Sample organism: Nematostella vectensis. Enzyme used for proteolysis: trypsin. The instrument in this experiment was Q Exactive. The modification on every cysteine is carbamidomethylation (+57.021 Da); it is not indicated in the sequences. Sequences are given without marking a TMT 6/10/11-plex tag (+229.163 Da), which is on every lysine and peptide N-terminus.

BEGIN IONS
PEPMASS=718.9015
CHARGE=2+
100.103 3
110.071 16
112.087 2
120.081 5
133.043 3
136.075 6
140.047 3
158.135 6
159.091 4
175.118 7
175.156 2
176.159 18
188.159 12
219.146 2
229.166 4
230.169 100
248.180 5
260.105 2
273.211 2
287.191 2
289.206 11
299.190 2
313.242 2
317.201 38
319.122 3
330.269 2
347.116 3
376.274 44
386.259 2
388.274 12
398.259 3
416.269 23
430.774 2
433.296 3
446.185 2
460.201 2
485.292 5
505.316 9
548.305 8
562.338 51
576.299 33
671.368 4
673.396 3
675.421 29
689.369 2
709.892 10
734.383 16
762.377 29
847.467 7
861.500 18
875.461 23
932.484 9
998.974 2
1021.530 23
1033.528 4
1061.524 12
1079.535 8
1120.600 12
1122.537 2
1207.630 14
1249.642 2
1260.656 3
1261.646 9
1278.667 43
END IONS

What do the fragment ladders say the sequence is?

At charge 2+, a precursor m/z of 718.9015 gives a neutral mass of 1435.788 Da.

Starting from water plus a proton (19.018), the y series reads from the C-terminus:
y1 376.274: +357.256 = K(+229.16)
y2 505.316: +129.042 = E
y3 562.338: +57.022 = G
y4 675.421: +113.083 = L/I
y5 861.500: +186.079 = W
y6 1021.530: +160.030 = C(+57.02)
y7 1120.600: +99.070 = V
Last y -> MH+ (whole peptide): 316.20 = S with the terminal +229.16

b ladder from the N-terminus, baseline proton = 1.007:
b1 317.201: +316.194 = S with the terminal +229.16
b2 416.269: +99.068 = V
b3 576.299: +160.030 = C(+57.02)
b4 762.377: +186.078 = W
b5 875.461: +113.084 = L/I
b6 932.484: +57.023 = G
b7 1061.524: +129.040 = E
From the end of the b ladder to the whole peptide (MH+, less water): 357.26 = K(+229.16)

With a calculated mass of 1435.790 Da, SVCWLGEK is the matched peptide. Telling L from I takes more than these masses.

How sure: confident
Peak identities: 376.274: y1 | 505.316: y2 | 562.338: y3 | 675.421: y4 | 861.500: y5 | 1021.530: y6 | 1120.600: y7 | 317.201: b1 | 416.269: b2 | 576.299: b3 | 762.377: b4 | 875.461: b5 | 932.484: b6 | 1061.524: b7 | 398.259: b2-H2O | 289.206: a1 | 388.274: a2 | 548.305: a3 | 734.383: a4 | 847.467: a5 | 1033.528: a7 | 709.892: parent-H2O++ | 260.105: internal VC | 319.122: internal CW-CO | 347.116: internal CW | 446.185: internal VCW | 460.201: internal CWL | 133.043: immonium C(cam) | 159.091: immonium W | 230.169: whole tag